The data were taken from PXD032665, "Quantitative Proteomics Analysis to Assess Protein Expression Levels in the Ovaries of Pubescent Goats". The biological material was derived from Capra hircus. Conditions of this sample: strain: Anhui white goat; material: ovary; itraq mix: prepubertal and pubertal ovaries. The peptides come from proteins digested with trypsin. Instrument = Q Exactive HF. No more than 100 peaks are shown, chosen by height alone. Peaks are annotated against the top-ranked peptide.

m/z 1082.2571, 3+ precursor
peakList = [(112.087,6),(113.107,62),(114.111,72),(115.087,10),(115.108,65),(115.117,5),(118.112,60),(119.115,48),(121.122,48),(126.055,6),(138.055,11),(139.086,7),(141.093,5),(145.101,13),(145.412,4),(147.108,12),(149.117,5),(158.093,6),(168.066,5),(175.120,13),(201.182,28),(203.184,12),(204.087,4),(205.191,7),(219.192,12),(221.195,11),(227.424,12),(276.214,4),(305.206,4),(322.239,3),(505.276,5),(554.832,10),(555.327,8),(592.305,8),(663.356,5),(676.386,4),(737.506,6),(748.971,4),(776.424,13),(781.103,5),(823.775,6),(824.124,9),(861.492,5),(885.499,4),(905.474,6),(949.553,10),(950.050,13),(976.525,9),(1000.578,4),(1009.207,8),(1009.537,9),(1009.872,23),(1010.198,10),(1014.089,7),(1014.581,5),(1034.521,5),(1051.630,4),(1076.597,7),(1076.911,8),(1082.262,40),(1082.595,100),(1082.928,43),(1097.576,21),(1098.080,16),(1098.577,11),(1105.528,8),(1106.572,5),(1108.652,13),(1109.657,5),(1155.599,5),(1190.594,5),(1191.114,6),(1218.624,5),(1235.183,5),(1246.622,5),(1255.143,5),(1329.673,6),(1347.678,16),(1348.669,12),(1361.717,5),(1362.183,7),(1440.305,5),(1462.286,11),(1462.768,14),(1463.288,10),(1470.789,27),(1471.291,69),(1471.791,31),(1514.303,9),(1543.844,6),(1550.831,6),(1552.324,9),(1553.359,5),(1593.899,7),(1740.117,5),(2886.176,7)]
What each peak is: 175.120 -> y1; 505.276 -> y5; 592.305 -> y6; 776.424 -> y8; 905.474 -> y9; 1034.521 -> y10; 1105.528 -> y11; 1218.624 -> y12; 1347.678 -> y13; 1190.594 -> y19++; 737.506 -> b1; 1108.652 -> b4; 554.832 -> b4++; 949.553 -> b8++; 1014.089 -> b9++; 1235.183 -> b13++; 158.093 -> y1-NH3; 1329.673 -> y13-H2O; 1076.597 -> parent-NH3+++; 1082.262 -> parent+++; 112.087 -> imm R-NH3; 113.107 -> reporter; 114.111 -> reporter; 115.108 -> reporter; 115.117 -> reporter; 118.112 -> reporter; 119.115 -> reporter; 121.122 -> reporter; 950.050 -> b8++ 13C; 1082.595 -> parent+++ 13C; 1082.928 -> parent+++ 13C2; 1109.657 -> b4 13C
Best candidate: (itraq8)-K(itraq8)QAD(cam)LEK(itraq8)DELAEELASSVSGR
Conf.: moderate
Alternatives: (itraq8)-K(itraq8)QADLEK(itraq8)D(cam)ELAEELASSVSGR, very low
The peaks do not settle the modification site.
Observed mass: 3243.749 Da